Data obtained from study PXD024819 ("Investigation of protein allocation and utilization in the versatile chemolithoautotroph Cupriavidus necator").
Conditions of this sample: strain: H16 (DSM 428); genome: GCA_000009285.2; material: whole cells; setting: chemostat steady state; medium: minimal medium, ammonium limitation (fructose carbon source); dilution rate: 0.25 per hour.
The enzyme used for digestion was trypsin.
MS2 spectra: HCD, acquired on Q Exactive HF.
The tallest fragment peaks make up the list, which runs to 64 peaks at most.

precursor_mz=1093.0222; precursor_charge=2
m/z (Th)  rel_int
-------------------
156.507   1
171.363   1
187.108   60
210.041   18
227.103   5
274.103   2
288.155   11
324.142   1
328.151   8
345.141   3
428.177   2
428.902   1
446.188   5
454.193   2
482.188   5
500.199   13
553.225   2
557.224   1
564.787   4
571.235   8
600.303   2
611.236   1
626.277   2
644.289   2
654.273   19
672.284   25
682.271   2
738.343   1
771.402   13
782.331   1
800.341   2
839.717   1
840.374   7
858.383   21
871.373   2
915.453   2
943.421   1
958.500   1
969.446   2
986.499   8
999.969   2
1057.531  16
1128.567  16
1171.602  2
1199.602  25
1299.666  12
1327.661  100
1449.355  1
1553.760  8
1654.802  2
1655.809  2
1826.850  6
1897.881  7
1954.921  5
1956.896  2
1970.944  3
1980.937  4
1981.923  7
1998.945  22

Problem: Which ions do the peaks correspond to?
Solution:
187.108,y2 +PA
288.155,y3 +T
858.383,y9
771.402,b7
915.453,b9 +SG
986.499,b10 +A
1057.531,b11 +A
1128.567,b12 +A
564.787,b12 2+
1199.602,b13 +A
600.303,b13 2+
1327.661,b14 +Q
1553.760,b16 +PE
1654.802,b17 +T
1826.850,b19 +GD
1897.881,b20 +A
1998.945,b21 +T
999.969,b21 2+
840.374,y9-H2O
1980.937,b21-H2O
1981.923,b21-NH3
958.500,a10
1171.602,a13
1299.666,a14
1970.944,a21
227.103,internal PE
274.103,internal ADS
328.151,internal PET
345.141,internal TGDA
500.199,internal PETGD
571.235,internal PETGDA
1655.809,b17 isotope

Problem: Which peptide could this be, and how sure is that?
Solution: LVRSEADSGAAAAQPETGDATPA (99%)

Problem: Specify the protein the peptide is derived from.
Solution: Type VI secretion system contractile sheath small subunit (tssB, Q0JYF8), residues 156 to 178.

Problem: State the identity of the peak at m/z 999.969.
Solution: The ion b21 2+ accounts for m/z 999.969: the first 21 residues (LVRSEADSGAAAAQPETGDAT), charge 2+.

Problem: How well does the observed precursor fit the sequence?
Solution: Compared with the calculated m/z (1093.0220), the error amounts to +0.2 ppm.